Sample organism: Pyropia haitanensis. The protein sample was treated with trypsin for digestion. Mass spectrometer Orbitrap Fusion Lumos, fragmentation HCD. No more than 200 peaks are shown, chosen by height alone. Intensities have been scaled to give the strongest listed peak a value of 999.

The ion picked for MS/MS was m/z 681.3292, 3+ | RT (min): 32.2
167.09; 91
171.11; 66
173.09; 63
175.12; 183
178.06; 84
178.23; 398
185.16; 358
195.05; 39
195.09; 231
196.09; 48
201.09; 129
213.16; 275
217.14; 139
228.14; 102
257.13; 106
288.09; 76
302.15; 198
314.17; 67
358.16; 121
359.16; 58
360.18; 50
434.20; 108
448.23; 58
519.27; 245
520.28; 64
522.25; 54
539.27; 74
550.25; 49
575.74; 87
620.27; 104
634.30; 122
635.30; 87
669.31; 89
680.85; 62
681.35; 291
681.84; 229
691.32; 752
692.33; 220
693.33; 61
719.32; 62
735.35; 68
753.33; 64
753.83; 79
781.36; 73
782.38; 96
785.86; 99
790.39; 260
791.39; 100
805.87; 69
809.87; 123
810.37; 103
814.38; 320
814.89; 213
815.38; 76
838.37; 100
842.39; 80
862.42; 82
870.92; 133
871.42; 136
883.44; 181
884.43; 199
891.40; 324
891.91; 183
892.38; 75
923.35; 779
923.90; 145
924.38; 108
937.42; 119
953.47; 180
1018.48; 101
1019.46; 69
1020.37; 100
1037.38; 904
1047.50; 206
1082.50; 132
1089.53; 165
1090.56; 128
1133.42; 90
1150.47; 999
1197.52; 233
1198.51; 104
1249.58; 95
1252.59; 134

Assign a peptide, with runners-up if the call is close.
GIMIGTGSKDEYVGDAAMAR - 0.99

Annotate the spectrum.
{"175.12": "y1", "448.23": "y4", "519.27": "y5", "634.30": "y6", "691.32": "y7", "790.39": "y8", "953.47": "y9", "1082.50": "y10", "1197.52": "y11", "735.35": "y14(2+)", "785.86": "y15(2+)", "814.38": "y16(2+)", "870.92": "y17(2+)", "171.11": "b2", "302.15": "b3", "1089.53": "b11", "1252.59": "b12", "360.18": "y3-NH3", "805.87": "y16-NH3(2+)", "862.42": "y17-NH3(2+)", "635.30": "y6+i", "692.33": "y7+i", "693.33": "y7+2i", "814.89": "y16(2+)+i", "815.38": "y16(2+)+2i", "871.42": "y17(2+)+i"}

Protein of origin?
Uncharacterized protein (I4F81_008167, A0ACC3C7A1, Pyropia yezoensis), residues 40 to 59.

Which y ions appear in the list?
y1, y4, y5, y6, y7, y8, y9, y10, y11, y14, y15, y16 and y17.